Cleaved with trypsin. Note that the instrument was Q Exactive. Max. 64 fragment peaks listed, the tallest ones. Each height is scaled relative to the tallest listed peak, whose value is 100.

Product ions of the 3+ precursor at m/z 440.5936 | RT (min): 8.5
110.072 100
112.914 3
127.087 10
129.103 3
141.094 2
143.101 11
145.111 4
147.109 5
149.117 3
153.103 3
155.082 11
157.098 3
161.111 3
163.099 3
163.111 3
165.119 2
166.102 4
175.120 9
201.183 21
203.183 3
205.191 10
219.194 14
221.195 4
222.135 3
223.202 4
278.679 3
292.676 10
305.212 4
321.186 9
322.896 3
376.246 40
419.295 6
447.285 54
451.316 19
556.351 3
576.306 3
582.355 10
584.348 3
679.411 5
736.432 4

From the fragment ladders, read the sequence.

With m/z 440.5936 and charge 3+, the precursor has a neutral mass of 1318.759 Da.

From a start of water plus a proton (19.018), the y ions read from the C-terminal end:
y1 451.316: +432.298 = K(+304.21)
y2 582.355: +131.039 = M
y3 679.411: +97.056 = P
y4 736.432: +57.021 = G
Delta mass, final y ion to intact peptide (MH+): 583.33 = an unassigned stretch

b series (read from the N-terminus; start 1.007, a proton):
b1 376.246: +375.239 = A with the terminal +304.21
b2 447.285: +71.039 = A
b3 584.348: +137.063 = H

Match = (+304.21)-AAHGPMK(+304.21), mass (calc.) = 1318.764 Da.

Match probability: 98%
Peak labels: 110.072 is imm(H); 447.285 is b2; 376.246 is b1; 451.316 is y1; 155.082 is internal-GP; 582.355 is y2; 127.087 is internal-GP-CO; 292.676 is b3(2+); 321.186 is b4(2+); 419.295 is a2; 679.411 is y3; 736.432 is y4; 305.212 is intact tag; 556.351 is a3; 584.348 is b3